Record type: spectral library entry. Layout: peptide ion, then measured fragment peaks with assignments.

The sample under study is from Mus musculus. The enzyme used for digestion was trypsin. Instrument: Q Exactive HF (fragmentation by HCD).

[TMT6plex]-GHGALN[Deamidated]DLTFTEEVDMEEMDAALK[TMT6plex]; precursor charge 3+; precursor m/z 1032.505
120.081 | 118 (Imm-F) / 230.171 | 208 (intact tag) / 231.098 | 98 (TE internal) / 247.075 | 57 (DM internal) / 249.124 | 69 (TF internal) / 259.093 | 113 (EE internal) / 344.146 | 57 (LN[Deamidated]D internal) / 360.138 | 133 (TEE internal) / 376.276 | 999 (y1) / 390.133 | 62 (MEE internal) /
390.714 | 59 (b6++) / 424.251 | 171 (b2) / 448.227 | 284 (b7++) / 481.273 | 86 (b3) / 489.360 | 847 (y2) / 504.770 | 213 (b8++) / 505.161 | 69 (DMEE internal) / 507.210 | 64 (FTEE internal) / 537.284 | 67 / 546.289 | 593 (b9-H2O++) /
552.310 | 290 (b4) / 555.294 | 252 (b9++) / 560.398 | 669 (y3) / 574.237 | 65 / 619.823 | 175 (b10-H2O++) / 628.828 | 138 (b10++) / 631.435 | 722 (y4) / 637.399 | 100 (a5) / 661.342 | 64 / 665.395 | 514 (b5) /
670.347 | 378 (b11-H2O++) / 679.352 | 141 (b11++) / 734.868 | 220 (b12-H2O++) / 743.873 | 235 (b12++) / 746.461 | 654 (y5) / 780.421 | 485 (b6) / 799.389 | 122 (b13-H2O++) / 808.394 | 462 (b13++) / 857.929 | 104 (b14++) / 875.500 | 82 /
877.504 | 543 (y6) / 895.448 | 410 (b7) / 896.576 | 68 / 897.580 | 79 / 906.436 | 79 (b15-H2O++) / 915.442 | 462 (b15++) / 919.546 | 69 / 960.575 | 60 / 988.535 | 78 (y7-H2O) / 1006.545 | 443 (y7) /
1008.534 | 346 (b8) / 1091.570 | 191 (b9-H2O) / 1109.580 | 243 (b9) / 1110.603 | 103 / 1117.578 | 67 (y8-H2O) / 1135.588 | 315 (y8) / 1238.642 | 70 (b10-H2O) / 1256.649 | 221 (b10) / 1266.629 | 189 (y9) / 1357.696 | 64 (b11) /
1381.657 | 312 (y10) / 1480.726 | 78 (y11) / 1486.742 | 71 (b12) / 1615.785 | 66 (b13)
Confidence: 99%